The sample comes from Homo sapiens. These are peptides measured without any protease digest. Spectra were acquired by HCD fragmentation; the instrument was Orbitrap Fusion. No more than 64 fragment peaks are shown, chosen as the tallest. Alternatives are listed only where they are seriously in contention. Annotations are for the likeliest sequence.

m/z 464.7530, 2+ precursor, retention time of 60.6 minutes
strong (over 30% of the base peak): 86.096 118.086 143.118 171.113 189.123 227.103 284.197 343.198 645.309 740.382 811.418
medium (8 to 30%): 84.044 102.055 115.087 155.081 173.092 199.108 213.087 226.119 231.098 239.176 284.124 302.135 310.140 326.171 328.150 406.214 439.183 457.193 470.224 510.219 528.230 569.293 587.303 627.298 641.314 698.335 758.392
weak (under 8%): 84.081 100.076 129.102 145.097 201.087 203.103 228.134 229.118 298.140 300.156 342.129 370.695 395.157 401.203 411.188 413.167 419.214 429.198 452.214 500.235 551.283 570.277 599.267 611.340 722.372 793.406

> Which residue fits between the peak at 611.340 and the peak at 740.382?
For a gap of 129.042, the match is glutamate (E), with residue mass 129.043.

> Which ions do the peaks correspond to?
118.086 is y1 +V | 189.123 is y2 +A | 419.214 is y4 +TE | 645.309 is y6 +PE | 758.392 is y7 +I | 171.113 is b2 +AV | 284.197 is b3 +I | 611.340 is b6 +PET | 740.382 is b7 +E | 811.418 is b8 +A | 100.076 is y1-H2O | 300.156 is y3-H2O | 401.203 is y4-H2O | 627.298 is y6-H2O | 722.372 is b7-H2O | 793.406 is b8-H2O | 143.118 is a2 | 173.092 is int. EA-CO | 199.108 is int. PE-CO | 201.087 is int. EA | 203.103 is int. ET-CO | 213.087 is int. ET-H2O | 227.103 is int. PE | 231.098 is int. ET | 284.124 is int. TEA-H2O | 302.135 is int. TEA | 310.140 is int. PET-H2O | 328.150 is int. PET | 457.193 is int. PETE | 528.230 is int. PETEA | 84.044 is Imm-E-H2O | 86.096 is Imm-L/I | 102.055 is Imm-E

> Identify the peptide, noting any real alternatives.
#1 AVIPETEAV, very strong

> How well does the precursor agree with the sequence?
The m/z should be 464.7529 in theory, so the error is +0.1 ppm.

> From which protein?
Bifunctional coenzyme A synthase (COASY, Q13057), residues 489 to 497.

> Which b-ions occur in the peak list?
b2, b3, b6, b7 and b8.